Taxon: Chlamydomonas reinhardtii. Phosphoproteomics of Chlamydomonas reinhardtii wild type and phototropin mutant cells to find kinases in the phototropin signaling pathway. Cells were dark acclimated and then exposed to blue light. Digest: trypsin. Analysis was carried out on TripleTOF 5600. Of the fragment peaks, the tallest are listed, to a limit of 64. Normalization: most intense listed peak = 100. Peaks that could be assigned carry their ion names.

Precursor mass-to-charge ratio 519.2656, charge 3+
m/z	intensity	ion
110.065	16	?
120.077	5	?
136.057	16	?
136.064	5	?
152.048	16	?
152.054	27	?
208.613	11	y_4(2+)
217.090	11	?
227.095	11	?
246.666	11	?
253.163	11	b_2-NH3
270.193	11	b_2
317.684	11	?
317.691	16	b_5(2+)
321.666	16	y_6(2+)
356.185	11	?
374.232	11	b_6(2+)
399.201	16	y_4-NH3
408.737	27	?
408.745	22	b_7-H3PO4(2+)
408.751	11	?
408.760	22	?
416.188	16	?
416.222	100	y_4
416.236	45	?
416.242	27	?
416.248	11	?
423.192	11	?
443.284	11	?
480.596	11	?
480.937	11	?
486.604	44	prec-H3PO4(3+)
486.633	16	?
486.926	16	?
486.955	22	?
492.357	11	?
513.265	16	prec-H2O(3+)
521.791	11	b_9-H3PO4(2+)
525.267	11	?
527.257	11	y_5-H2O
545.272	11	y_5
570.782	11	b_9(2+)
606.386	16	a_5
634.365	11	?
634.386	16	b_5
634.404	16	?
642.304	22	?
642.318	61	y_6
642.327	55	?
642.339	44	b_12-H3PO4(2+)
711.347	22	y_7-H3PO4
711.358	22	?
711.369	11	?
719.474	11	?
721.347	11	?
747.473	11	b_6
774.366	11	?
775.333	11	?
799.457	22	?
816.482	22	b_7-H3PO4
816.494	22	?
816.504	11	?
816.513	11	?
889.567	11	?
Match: LRLHNLS[Phospho]PEPGSR 99%
Modifications: phosphorylation on S7
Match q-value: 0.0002
Taxon: Chlamydomonas reinhardtii
Order not shown by the fragments: L1-R2, L3-N5, P10-R13